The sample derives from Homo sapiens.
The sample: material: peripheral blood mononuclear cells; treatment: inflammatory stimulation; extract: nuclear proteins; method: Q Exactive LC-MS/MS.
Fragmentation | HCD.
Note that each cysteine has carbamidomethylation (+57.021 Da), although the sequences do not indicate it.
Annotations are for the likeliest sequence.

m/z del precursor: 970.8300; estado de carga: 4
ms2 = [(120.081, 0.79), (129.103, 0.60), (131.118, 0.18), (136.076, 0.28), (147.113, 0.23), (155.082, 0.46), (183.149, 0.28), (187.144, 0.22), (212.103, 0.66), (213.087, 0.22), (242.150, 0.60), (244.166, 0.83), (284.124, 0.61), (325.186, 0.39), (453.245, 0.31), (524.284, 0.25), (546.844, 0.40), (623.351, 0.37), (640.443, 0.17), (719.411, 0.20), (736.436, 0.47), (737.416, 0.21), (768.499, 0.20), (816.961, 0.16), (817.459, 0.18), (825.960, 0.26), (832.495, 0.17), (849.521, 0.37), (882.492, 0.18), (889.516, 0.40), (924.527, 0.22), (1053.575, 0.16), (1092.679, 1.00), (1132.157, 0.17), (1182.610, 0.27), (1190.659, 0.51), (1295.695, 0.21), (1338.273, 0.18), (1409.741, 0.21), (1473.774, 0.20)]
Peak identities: 129.103: y1-H2O, 147.113: y1, 242.150: b2, 244.166: y2, 325.186: internal LPN, 453.245: internal PNIQ, 524.284: internal PNIQA, 546.844: y10++, 623.351: internal PNIQAV, 640.443: y6, 768.499: y7, 816.961: b14-H2O++, 817.459: b14-H2O++ 13C, 825.960: b14++, 924.527: b8, 1053.575: b9, 1092.679: y10, 1182.610: b10, 1295.695: b11, 1409.741: b12
Candidates, best first: {"LQLAIRNDEELNKLLGKVTIAQGGVLPNIQAVLLPK as its M+1 isotope": "90%"}
Mods: none
Formula: C175H304N48O50
Monoisotopic mass: 3878.2721 Da
Explained intensity: 51%
Residues the ladder does not order: L1-Q2, L3-D8, K13-L14, L15-L26, P27-I29, A31-L34